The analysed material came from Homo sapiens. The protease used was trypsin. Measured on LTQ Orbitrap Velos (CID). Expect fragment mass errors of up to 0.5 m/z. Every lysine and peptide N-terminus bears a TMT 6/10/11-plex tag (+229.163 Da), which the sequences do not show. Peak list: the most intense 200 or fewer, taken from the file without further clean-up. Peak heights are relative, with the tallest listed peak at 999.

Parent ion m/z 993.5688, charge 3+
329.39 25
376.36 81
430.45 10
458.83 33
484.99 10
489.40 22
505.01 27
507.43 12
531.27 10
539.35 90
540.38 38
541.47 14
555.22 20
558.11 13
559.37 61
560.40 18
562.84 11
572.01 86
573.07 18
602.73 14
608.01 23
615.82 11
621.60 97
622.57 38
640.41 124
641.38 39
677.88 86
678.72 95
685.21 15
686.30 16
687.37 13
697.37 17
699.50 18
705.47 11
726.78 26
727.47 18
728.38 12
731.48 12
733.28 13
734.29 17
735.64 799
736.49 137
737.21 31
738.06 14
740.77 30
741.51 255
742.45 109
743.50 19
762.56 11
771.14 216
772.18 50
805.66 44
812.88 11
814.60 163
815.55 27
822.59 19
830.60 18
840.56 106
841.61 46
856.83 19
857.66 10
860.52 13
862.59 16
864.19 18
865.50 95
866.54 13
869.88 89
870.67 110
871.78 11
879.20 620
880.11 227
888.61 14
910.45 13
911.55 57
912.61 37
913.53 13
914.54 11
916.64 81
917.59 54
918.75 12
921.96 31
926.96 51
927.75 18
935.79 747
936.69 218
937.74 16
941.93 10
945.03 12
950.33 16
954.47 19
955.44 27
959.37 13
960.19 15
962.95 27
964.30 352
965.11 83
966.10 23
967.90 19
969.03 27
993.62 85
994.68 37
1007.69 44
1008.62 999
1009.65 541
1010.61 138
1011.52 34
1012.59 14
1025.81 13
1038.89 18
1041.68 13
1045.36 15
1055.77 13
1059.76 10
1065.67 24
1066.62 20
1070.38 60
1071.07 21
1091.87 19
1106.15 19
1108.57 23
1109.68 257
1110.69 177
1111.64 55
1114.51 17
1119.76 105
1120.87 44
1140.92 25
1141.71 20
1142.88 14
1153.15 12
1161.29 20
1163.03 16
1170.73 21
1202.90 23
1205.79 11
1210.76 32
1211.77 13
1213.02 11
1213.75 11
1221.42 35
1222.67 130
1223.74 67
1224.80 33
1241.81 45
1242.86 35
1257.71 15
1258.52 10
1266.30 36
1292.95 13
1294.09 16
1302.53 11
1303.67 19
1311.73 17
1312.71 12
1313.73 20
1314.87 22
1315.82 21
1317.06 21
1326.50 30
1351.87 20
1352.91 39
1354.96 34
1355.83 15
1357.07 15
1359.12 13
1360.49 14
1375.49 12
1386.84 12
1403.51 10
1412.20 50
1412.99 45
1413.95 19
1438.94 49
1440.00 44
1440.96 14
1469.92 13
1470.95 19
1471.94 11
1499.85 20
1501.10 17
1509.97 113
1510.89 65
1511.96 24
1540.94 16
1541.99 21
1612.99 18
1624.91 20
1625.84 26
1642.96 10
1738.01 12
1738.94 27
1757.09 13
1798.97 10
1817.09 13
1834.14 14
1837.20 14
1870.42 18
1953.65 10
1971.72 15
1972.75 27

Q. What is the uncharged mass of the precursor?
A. Subtract 1.00728 from the m/z and multiply the result by 3: 2977.685 Da.

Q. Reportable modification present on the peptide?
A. No.

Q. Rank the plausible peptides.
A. VTEKPEVIDASELTPAVTTYK
Estimated probability: 99%
Also possible: -

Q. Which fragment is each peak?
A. [(329.39, "b(1)"), (376.36, "y(1)"), (458.83, "b(4)++"), (505.01, "y(7)++"), (539.35, "y(2)"), (540.38, "y(2) isotope"), (559.37, "b(3)"), (560.40, "b(3) isotope"), (572.01, "b(6)++"), (621.60, "b(7)++"), (640.41, "y(3)"), (641.38, "y(3) isotope"), (677.88, "b(8)++"), (735.64, "b(9)++"), (741.51, "y(4)"), (742.45, "y(4) isotope"), (771.14, "b(10)++"), (814.60, "b(11)++"), (840.56, "y(5)"), (841.61, "y(5) isotope"), (869.88, "y(14)++ or b(12)-H2O++"), (879.20, "b(12)++"), (911.55, "y(6)"), (912.61, "y(6) isotope"), (916.64, "b(4)"), (917.59, "b(4) isotope"), (935.79, "b(13)++"), (1008.62, "y(7)"), (1009.65, "y(7) isotope"), (1070.38, "b(16)++"), (1109.68, "y(8)"), (1110.69, "y(8) isotope"), (1119.76, "b(17)++"), (1210.76, "y(18)++"), (1222.67, "y(9)"), (1241.81, "b(7)"), (1242.86, "b(7) isotope"), (1351.87, "y(10)"), (1354.96, "b(8)"), (1355.83, "b(8) isotope"), (1438.94, "y(11)"), (1440.00, "y(11) isotope"), (1509.97, "y(12)"), (1510.89, "y(12) isotope")]